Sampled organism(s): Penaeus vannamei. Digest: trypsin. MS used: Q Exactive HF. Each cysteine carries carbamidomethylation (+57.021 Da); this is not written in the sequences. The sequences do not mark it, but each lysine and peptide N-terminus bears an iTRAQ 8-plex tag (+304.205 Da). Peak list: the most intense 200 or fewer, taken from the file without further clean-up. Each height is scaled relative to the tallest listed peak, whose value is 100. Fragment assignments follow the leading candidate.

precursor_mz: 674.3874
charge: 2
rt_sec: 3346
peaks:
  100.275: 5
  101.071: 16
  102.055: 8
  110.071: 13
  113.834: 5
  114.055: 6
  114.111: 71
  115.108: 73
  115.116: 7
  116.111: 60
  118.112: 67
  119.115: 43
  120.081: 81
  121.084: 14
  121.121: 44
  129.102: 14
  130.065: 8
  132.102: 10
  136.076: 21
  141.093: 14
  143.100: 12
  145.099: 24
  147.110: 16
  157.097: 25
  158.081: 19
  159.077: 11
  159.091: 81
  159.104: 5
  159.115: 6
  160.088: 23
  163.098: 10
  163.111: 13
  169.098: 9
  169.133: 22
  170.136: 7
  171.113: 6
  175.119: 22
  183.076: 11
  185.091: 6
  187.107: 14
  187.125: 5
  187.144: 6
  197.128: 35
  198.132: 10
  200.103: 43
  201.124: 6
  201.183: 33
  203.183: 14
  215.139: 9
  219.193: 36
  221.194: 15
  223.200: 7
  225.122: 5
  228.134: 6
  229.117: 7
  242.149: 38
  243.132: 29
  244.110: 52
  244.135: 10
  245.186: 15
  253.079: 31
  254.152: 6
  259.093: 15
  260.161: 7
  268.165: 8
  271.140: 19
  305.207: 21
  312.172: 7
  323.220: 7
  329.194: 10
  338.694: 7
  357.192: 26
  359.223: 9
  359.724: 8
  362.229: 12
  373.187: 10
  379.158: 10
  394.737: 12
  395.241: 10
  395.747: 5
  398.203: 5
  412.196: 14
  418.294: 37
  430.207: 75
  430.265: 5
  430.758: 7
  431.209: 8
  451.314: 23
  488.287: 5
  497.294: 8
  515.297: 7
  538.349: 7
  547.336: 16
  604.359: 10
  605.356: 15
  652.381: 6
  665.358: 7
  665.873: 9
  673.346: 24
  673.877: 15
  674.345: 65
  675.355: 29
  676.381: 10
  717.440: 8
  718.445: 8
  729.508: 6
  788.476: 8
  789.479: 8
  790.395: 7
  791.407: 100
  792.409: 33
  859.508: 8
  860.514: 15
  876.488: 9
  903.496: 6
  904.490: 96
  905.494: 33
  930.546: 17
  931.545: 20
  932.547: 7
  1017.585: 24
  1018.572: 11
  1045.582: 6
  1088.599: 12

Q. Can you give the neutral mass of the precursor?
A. Subtract 1.00728 from the m/z and multiply the result by 2: 1346.760 Da.

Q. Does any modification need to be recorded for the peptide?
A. No modifications to list.

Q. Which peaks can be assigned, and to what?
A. y1 +I (132.102); y2 +Q (260.161); b1 +L (418.294); b2 +E (547.336); b3 +E (676.381); b4 +D (791.407); b5 +L (904.490); b6 +I (1017.585); b7 +A (1088.599); y2-H2O (242.149); y2-NH3 (243.132); precursor-NH3++ (665.873); immonium Q (101.071); immonium E (102.055); tag reporter (114.111); tag reporter (115.108); tag reporter (115.116); tag reporter (116.111); tag reporter (118.112); tag reporter (119.115); tag reporter (121.121); y2-NH3 isotope (244.135); b4 isotope (792.409); b5 isotope (905.494)

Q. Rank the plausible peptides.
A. LEEDLIAQI
Probability: 0.99

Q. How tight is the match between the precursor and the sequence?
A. With a calculated m/z of 674.3873, the error comes to +0.2 ppm.

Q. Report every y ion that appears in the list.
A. y1 and y2.

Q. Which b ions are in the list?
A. b1, b2, b3, b4, b5, b6 and b7.

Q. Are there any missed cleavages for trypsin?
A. None were missed.